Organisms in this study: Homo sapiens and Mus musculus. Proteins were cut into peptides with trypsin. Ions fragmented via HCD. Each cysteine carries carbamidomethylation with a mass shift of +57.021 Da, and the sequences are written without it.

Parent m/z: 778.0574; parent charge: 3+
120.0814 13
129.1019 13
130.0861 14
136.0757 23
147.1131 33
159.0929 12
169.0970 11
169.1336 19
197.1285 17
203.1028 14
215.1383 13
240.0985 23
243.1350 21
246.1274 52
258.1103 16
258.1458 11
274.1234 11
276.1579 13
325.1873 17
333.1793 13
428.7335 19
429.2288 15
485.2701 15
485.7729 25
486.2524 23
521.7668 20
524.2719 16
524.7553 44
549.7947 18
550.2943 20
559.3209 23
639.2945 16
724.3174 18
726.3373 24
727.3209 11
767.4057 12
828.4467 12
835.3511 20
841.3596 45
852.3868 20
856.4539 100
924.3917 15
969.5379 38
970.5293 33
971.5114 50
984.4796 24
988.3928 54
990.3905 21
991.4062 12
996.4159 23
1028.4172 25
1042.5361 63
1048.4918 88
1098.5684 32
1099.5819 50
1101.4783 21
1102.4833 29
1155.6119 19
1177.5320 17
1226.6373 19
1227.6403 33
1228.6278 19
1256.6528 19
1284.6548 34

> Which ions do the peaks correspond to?
y1 +K 147.1131 | y2 +E 276.1579 | y3 +G 333.1793 | y6 +FED 724.3174 | y7 +Q 852.3868 | y9 +PV 1048.4918 | y9++ 524.7553 | y10 +E 1177.5320 | b7 856.4539 | b7++ 428.7335 | b8 +D 971.5114 | b8++ 486.2524 | b9 +A 1042.5361 | b9++ 521.7668 | b10 +L 1155.6119 | b11 +E 1284.6548 | y1-H2O 129.1019 | y1-NH3 130.0861 | y2-H2O 258.1458 | y7-NH3 835.3511 | b6-H2O 767.4057 | int PV-CO 169.1336 | int PV 197.1285 | int LT 215.1383 | int LE 243.1350 | int ADA 258.1103 | int PVQ 325.1873 | F immonium 120.0814 | W immonium 159.0929

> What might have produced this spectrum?
WERLTVADALEPVQFEDGEK
Confidence in the match: 0.90

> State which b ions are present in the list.
b7, b8, b9, b10 and b11.

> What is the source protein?
cAMP-dependent protein kinase type I-beta regulatory subunit (PRKAR1B, P31321, Homo sapiens), residues 262 to 281; number of other genes with the same peptide: 1.

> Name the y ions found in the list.
y1, y2, y3, y6, y7, y9 and y10.

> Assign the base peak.
Assignment for m/z 856.4539: b7, i.e. the first 7 residues (WERLTVA), charge 1+.